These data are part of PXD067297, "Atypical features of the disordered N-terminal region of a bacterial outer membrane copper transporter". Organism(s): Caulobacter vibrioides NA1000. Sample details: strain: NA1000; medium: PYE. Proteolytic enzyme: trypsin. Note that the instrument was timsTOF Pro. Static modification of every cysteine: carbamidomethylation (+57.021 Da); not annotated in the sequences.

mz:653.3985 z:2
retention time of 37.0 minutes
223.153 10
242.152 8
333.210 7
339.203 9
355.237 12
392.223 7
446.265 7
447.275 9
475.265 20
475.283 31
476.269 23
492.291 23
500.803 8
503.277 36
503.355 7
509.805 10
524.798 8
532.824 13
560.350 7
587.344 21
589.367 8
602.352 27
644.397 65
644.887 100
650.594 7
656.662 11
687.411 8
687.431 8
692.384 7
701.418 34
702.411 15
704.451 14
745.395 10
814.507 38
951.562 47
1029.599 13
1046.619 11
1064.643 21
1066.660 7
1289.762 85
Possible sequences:
1. QLLHIVVGGELK - secure, 99%
PTMs: none | Elemental formula: C60H104N16O16 | Error: +0.6 ppm | Matched intensity: 61% | Cleavages seen: 9 of 11 | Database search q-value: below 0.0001 | Neutral mass: 1304.782 Da | Order not fixed by the main ion series: G9-E10, L11-K12
Peak annotations: 644.887: parent-NH3²⁺, 644.397: parent-H2O²⁺, 951.562: y9, 814.507: y8, 503.277: y5, 701.418: y7, 602.352: y6, 492.291: b4, 1064.643: y10, 475.265: b4-NH3, 704.451: b6, 532.824: y10²⁺, 355.237: b3, 1046.619: b10, 589.367: y11²⁺, 242.152: b2, 687.411: b6-NH3, 446.265: y4